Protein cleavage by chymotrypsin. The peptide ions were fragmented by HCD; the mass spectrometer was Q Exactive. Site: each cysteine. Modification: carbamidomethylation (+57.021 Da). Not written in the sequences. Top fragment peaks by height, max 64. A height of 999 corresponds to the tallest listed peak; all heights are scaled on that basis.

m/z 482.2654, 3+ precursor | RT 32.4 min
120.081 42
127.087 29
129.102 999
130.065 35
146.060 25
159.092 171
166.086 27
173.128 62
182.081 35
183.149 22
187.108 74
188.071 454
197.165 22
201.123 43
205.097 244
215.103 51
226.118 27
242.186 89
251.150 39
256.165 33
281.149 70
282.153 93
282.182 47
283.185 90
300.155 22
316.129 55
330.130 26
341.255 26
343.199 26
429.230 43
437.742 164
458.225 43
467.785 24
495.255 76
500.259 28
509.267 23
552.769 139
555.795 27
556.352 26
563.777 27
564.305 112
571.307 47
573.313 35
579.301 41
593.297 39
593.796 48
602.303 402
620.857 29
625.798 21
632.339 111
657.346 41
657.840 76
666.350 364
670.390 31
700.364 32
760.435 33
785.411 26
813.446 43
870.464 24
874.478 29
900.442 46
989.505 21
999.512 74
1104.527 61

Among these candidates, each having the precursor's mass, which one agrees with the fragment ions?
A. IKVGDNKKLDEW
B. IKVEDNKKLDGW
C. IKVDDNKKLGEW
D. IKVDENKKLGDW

IKVDDNKKLGEW, labeled C. Matches among the b and y ions: 8 for A, 8 for B, 15 for C and 10 for D.

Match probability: 99%
Peak labels: 205.097 y1, 632.339 y5, 760.435 y6, 874.478 y7, 437.742 y7++, 989.505 y8, 495.255 y8++, 1104.527 y9, 552.769 y9++, 602.303 y10++, 666.350 y11++, 242.186 b2, 341.255 b3, 571.307 b5, 813.446 b7, 316.129 y2-H2O, 429.230 y7-NH3++, 593.297 y10-H2O++, 593.796 y10-NH3++, 657.346 y11-H2O++, 657.840 y11-NH3++, 187.108 VD-CO internal, 215.103 VD internal, 300.155 LGE internal, 330.130 VDD internal, 343.199 KVD internal, 458.225 KVDD internal, 159.092 immonium W